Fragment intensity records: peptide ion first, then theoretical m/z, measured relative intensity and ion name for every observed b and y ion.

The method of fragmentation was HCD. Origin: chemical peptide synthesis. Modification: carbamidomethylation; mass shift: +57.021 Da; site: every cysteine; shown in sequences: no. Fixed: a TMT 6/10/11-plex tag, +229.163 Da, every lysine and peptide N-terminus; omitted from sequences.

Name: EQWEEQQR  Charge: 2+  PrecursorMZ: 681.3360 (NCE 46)
175.12	73	y1
303.18	14	y2
359.21	74	b1
431.24	26	y3
487.27	100	b2
560.28	25	y4
673.35	42	b3
689.32	10	y5
802.39	39	b4
875.40	9	y6
931.44	13	b5
1003.46	8	y7
1059.49	3	b6

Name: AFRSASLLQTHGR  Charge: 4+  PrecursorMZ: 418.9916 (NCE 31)
175.12	22	y1
185.10	18	y3 2+
232.14	28	y2
235.63	8	y4 2+
299.66	1	y5 2+
301.21	8	b1
302.69	4	b3 2+
346.21	1	b4 2+
356.20	2	y6 2+
369.20	37	y3
381.73	6	b5 2+
412.74	1	y7 2+
425.24	53	b6 2+
448.28	7	b2
456.26	2	y8 2+
470.25	47	y4
481.78	100	b7 2+
500.28	2	b12 3+
538.33	63	b8 2+
598.31	20	y5
602.36	25	b9 2+
652.88	5	b10 2+
711.39	3	y6
849.48	5	b6
962.56	10	b7
1075.65	3	b8

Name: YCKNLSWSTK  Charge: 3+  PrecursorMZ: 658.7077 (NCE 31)
376.28	30	y1
393.23	17	b1
455.76	16	b3 2+
477.32	21	y2
512.79	43	b4 2+
553.26	4	b2
564.36	58	y3
569.33	78	b5 2+
612.84	100	b6 2+
705.88	42	b7 2+
711.43	12	y8 2+
749.40	29	b8 2+
750.43	57	y4
791.44	47	y9 2+
799.92	17	b9 2+
837.47	70	y5
950.55	16	y6
1064.59	9	y7
1137.65	4	b5
1224.68	4	b6

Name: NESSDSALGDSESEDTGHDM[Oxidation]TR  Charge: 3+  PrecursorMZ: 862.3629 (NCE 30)
175.12	7	y1
276.17	2	y2
338.15	10	y5 2+
344.21	5	b1
366.66	5	y6 2+
417.18	19	y7 2+
423.20	12	y3
473.26	7	b2
474.70	7	y8 2+
538.23	14	y4
539.22	7	y9 2+
560.29	7	b3
582.73	14	y10 2+
647.32	5	b4
675.29	10	y5
690.77	14	y12 2+
732.31	19	y6
748.28	5	y13 2+
762.35	33	b5
776.79	12	y14 2+
833.36	21	y7
849.38	29	b6
912.37	5	y17 2+
920.42	100	b7
948.38	17	y8
1024.43	2	b18 2+
1033.50	45	b8
1077.43	12	y9
1081.94	7	b19 2+
1090.52	12	b9
1164.46	29	y10
1205.55	24	b10
1205.98	2	b21 2+
1292.58	5	b11
1293.50	12	y11
1380.53	7	y12
1421.62	10	b12
1495.56	5	y13
1508.66	2	b13
1552.58	12	y14
1752.72	7	b15

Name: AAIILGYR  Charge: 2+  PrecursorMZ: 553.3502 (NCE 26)
175.12	88	y1
301.21	46	b1
338.18	5	y2
372.24	31	b2
395.20	11	y3
485.33	44	b3
508.29	12	y4
598.41	74	b4
621.37	23	y5
711.50	74	b5
734.46	26	y6
768.52	100	b6
805.49	52	y7
931.58	45	b7

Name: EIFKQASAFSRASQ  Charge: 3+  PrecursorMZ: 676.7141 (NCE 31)
147.08	69	y1
234.11	50	y2
472.30	58	b2
488.82	65	b4 2+
548.28	15	y5
552.84	85	b5 2+
588.36	96	b6 2+
619.37	35	b3
631.88	69	b7 2+
667.40	100	b8 2+
695.35	19	y6
705.39	23	y11 2+
740.93	65	b9 2+
766.38	31	y7
778.92	77	y12 2+
784.45	31	b10 2+
853.42	54	y8
924.45	38	y9
941.53	12	b13 2+
1052.51	15	y10

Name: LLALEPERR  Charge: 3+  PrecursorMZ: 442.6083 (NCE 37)
166.11	31	y2 2+
175.12	39	y1
230.63	1	y3 2+
279.16	70	y4 2+
331.22	7	y2
343.25	27	b1
343.68	3	y5 2+
400.22	6	y6 2+
435.74	4	y7 2+
456.34	46	b2
460.26	3	y3
492.29	11	y8 2+
527.38	100	b3
557.32	21	y4
576.35	3	b8 2+
640.46	33	b4
686.36	4	y5
769.50	16	b5
799.44	3	y6
870.48	3	y7
983.56	1	y8
995.60	2	b7

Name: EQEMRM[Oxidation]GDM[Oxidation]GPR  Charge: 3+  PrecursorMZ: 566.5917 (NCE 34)
476.23	67	y4
541.73	50	y9 2+
611.77	100	b8 2+
616.31	83	b3

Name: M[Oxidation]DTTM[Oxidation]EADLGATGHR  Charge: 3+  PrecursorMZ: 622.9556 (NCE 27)
175.12	5	y1
271.15	2	y5 2+
299.66	7	y6 2+
312.18	4	y2
356.20	21	y7 2+
369.20	12	y3
413.71	7	y8 2+
449.23	7	y9 2+
470.25	20	y4
492.23	4	b2
513.75	5	y10 2+
541.28	20	y5
587.27	9	y11 2+
593.28	9	b3
598.31	100	y6
694.33	29	b4
711.39	21	y7
826.42	39	y8
841.36	16	b5
897.45	12	y9
970.41	7	b6
1026.50	5	y10
1041.44	2	b7
1156.47	16	b8

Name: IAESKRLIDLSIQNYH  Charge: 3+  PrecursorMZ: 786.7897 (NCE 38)
156.08	100	y1
319.14	15	y2
343.25	9	b1
414.29	3	b2
433.18	6	y3
543.33	4	b3
561.24	2	y4
572.37	6	b6 2+
628.91	3	b7 2+
685.45	4	b8 2+
742.96	51	b9 2+
799.51	7	b10 2+
843.02	24	b11 2+
874.44	1	y7
899.56	8	b12 2+
963.59	17	b13 2+
1020.61	25	b14 2+
1102.15	3	b15 2+
1484.92	1	b9

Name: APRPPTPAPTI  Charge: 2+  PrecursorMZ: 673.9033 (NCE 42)
132.10	4	y1
233.15	56	y2
301.21	82	b1
330.20	100	y3
374.74	2	b5 2+
401.24	7	y4
425.26	16	b6 2+
473.79	13	b7 2+
498.29	13	y5
509.31	25	b8 2+
554.36	22	b3
557.83	11	b9 2+
608.36	11	b10 2+
651.41	2	b4
696.39	2	y7
793.45	43	y8
849.51	12	b6
946.57	9	b7
1017.60	22	b8
1046.60	52	y10

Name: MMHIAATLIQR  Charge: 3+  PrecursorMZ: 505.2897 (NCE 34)
175.12	10	y1
303.18	4	y2
315.16	90	b3 2+
315.70	2	y5 2+
361.21	11	b1
371.70	31	b4 2+
407.22	30	b5 2+
416.26	13	y3
442.74	10	b6 2+
492.25	59	b2
493.26	16	b7 2+
529.35	14	y4
629.31	100	b3
630.39	25	y5
701.43	53	y6
772.47	93	y7
813.43	1	b5
885.55	11	y8

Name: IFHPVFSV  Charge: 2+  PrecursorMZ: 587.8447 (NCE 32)
205.12	12	y2
343.25	16	b1
352.19	18	y3
362.72	20	b4 2+
412.26	88	b5 2+
485.79	67	b6 2+
490.32	16	b2
529.31	33	b7 2+
548.31	14	y5
627.38	100	b3
823.50	11	b5

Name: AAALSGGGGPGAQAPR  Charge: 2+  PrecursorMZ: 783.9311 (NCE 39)
175.12	10	y1
272.17	27	y2
301.21	68	b1
343.21	12	y3
372.24	73	b2
443.28	100	b3
471.27	5	y4
542.30	4	y5
556.37	50	b4
599.33	2	y6
643.40	24	b5
696.38	13	y7
700.42	8	b6
753.40	7	y8
757.44	9	b7
810.42	6	y9
814.46	15	b8
867.44	10	y10
871.48	32	b9
924.46	36	y11
1011.50	49	y12
1025.56	8	b11
1096.59	11	b12
1124.58	25	y13
1195.62	21	y14
1224.65	8	b13
1266.65	25	y15
1295.69	3	b14